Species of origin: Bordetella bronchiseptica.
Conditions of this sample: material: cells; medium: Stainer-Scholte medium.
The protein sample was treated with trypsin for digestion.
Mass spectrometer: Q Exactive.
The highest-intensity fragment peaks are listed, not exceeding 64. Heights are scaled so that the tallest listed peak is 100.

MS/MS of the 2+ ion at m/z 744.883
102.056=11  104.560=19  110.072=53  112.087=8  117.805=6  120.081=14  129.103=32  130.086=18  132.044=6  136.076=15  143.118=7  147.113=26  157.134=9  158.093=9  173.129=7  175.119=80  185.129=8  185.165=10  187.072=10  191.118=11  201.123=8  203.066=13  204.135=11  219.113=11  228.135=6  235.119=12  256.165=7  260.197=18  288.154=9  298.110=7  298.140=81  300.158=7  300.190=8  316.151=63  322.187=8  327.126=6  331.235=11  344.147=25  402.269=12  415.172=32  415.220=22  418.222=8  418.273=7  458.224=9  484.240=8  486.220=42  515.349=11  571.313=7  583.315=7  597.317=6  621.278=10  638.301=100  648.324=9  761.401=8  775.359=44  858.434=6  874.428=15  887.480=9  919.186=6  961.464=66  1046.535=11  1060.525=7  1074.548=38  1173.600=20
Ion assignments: 110.07 [immonium H], 112.09 [immonium R-17], 158.09 [y1-17], 173.13 [int. SI-28], 175.12 [y1], 201.12 [int. SI], 203.07 [b2], 235.12 [int. HP], 288.15 [a3], 298.14 [b3-18], 300.19 [int. SIV], 316.15 [b3], 415.22 [b4], 486.22 [int. HPHN], 597.32 [b6-18], 621.28 [y5-17], 638.30 [y5], 775.36 [y6], 874.43 [y7], 961.46 [y8], 1074.55 [y9], 1173.60 [y10]
Best candidate: DSIVLSVHPHNDR
Reliability: confident
Other contenders: none
Mods: none | Elemental formula: C63H101N21O21 | Cleavages seen: 8 of 12 | Protein: 2-isopropylmalate synthase (leuA, A0ABR4RF75) | Position in protein: 240-252 | Precursor neutral mass: 1487.751 Da